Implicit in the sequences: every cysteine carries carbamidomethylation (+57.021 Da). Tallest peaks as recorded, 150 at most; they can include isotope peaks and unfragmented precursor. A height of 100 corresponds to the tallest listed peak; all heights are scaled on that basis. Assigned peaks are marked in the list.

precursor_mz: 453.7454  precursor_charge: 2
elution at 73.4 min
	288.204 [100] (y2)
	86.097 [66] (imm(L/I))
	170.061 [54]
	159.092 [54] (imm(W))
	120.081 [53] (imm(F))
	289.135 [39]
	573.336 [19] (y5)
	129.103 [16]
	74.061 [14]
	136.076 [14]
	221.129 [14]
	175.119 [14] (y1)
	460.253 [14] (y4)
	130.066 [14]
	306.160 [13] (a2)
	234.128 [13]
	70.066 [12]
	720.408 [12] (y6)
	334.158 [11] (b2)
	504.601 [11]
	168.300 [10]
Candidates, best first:
* WFIGDIR [0.99]
PTMs: none
Formula: C44H63N11O10
Calculated mass: 905.4759 Da
Bonds covered: 5 of 6
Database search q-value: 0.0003
Neutral mass: 905.476 Da
Residues whose order the peaks leave open: G4-D5

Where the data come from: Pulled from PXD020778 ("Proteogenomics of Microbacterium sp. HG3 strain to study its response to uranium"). Sample organism: Microbacterium sp. Recorded for this sample: strain: HG3. Cleavage enzyme: trypsin. Instrument of acquisition: Q Exactive HF.